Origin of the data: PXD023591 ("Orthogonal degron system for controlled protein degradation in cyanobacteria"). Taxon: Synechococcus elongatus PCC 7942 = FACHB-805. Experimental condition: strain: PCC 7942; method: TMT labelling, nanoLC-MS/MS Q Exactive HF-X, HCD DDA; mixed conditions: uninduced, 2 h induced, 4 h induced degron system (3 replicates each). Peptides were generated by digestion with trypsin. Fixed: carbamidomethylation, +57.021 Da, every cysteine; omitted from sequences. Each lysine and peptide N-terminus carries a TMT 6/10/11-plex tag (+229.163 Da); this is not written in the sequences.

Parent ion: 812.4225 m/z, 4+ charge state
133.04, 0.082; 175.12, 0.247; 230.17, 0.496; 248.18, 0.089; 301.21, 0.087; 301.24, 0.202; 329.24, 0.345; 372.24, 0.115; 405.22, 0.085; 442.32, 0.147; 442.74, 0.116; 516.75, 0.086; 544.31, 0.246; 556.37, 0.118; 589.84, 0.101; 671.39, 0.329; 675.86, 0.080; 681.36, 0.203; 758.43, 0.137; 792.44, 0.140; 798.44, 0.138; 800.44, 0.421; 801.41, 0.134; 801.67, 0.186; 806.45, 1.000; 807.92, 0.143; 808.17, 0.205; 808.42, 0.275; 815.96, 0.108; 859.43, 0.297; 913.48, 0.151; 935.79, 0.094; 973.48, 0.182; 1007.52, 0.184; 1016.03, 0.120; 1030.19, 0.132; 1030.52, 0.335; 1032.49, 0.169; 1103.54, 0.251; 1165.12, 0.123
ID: VINDSCGGAISTPDRLPVNTNSGCKR, probability 90%
Modified residues: only the fixed ones
Chemical formula: C128[13C]8H230N40[15N]2O45S2
Theoretical neutral mass: 3245.6651 Da
Precursor error: -1.3 ppm
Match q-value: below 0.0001
Residues the ladder does not order: S11-D14, R15-L16, P17-K25
Fragment assignments:
230.17,intact tag
329.24,b1+
671.39,b4+
859.43,y22+++
808.42,precursor-NH3++++ 13C
1103.54,b9+
175.12,y1+
544.31,y12+++
808.17,precursor-NH3++++
681.36,y10++
301.24,a1+
1007.52,y16-NH3++
973.48,y25+++
1032.49,b8+
913.48,y14-NH3++
442.32,b2+
807.92,precursor-H2O++++
758.43,b5+
1165.12,y20++
1016.03,y16++
556.37,b3+
815.96,y12++
935.79,y24+++
133.04,C(cam) immonium